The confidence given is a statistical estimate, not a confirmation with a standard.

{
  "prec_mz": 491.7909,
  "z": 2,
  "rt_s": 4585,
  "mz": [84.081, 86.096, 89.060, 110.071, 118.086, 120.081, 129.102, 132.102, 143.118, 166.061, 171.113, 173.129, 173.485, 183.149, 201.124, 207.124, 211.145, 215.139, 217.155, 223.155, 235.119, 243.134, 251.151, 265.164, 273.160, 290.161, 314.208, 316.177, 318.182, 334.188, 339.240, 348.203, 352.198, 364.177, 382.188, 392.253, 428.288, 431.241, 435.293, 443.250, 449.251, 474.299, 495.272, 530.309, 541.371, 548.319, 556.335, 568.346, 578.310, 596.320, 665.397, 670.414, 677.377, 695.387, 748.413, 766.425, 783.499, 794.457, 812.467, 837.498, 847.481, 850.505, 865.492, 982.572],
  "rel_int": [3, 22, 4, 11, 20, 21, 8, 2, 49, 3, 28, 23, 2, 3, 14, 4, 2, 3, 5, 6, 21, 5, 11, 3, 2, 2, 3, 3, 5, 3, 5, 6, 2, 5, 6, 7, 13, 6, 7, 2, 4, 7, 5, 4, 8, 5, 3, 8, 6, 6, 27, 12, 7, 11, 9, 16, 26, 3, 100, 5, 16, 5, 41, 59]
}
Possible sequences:
#1 AVFPHLTVV (prob. 99%)
Modifications: none; Molecular formula: C48H75N11O11; Theoretical neutral mass: 981.5648 Da; Precursor error: +2.5 ppm; Share of listed intensity explained: 75%; Backbone bonds with an ion: 5 of 8; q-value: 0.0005; Precursor neutral mass: 981.567 Da
Fragment matches: L/I immonium at 86.096, H immonium at 110.071, y1 at 118.086, F immonium at 120.081, a2 at 143.118, b2 at 171.113, int TV-CO at 173.129, int TV at 201.124, int PH-CO at 207.124, int LT at 215.139, y2 at 217.155, int HL-CO at 223.155, int PH at 235.119, int HL at 251.151, int LTV at 314.208, b3 at 318.182, int HLT-H2O at 334.188, int PHL at 348.203, int HLT at 352.198, int FPH at 382.188, int PHLT at 449.251, int FPHL at 495.272, int PHLTV at 548.319, y5 at 568.346, y6 at 665.397, b7-H2O at 748.413, b7 at 766.425, y7-H2O at 794.457, y7 at 812.467, a8 at 837.498, b8-H2O at 847.481, b8 at 865.492, prec at 982.572

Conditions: organism=Homo sapiens. Enzyme: none (no digestion step). Mass spectrometer used: Orbitrap Fusion.